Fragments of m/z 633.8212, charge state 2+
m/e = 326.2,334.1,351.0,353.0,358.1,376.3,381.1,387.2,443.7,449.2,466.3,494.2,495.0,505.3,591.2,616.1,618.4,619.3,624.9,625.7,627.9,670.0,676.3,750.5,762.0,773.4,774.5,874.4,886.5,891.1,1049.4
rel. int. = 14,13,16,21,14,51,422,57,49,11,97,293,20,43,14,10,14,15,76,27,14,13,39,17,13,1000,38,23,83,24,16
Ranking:
* C[Carbamidomethyl]GYLPGNEK[TMT6plex] [high, 99%]
Modified residues: carbamidomethylation on C1 and a TMT 6/10/11-plex tag on K9
Precursor mass error: +0.1 ppm
Bond coverage: 6 of 8
Protein match: Proteasome activator complex subunit 2 (Psme2, P97372)
Location: 91-99
Measured neutral mass: 1265.628 Da
What each peak is:
a3+ 353.0
y1+ 376.3
b3+ 381.1
y5++ 387.2
y6++ 443.7
a4+ 466.3
b4+ 494.2
b4+ isotope 495.0
y2+ 505.3
b5+ 591.2
y3+ 619.3
prec-H2O++ 624.9
y4+ 676.3
y5+ 773.4
y5+ isotope 774.5
b8-NH3+ 874.4
y6+ 886.5

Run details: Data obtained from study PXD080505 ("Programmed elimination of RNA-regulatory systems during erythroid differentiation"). Organisms in this study: Homo sapiens and Mus musculus. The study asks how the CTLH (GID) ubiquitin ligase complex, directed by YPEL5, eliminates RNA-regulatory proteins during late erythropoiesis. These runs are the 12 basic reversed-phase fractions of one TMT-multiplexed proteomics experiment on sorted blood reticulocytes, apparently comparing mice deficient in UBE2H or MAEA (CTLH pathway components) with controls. Conditions of this sample: material: sorted blood reticulocytes; method: TMT multiplexed, SPS-MS3 with FAIMS; fraction: BPRP fraction 08. Cleaved with trypsin. Fragmentation by CID. Fragment tolerance: 0.5 m/z.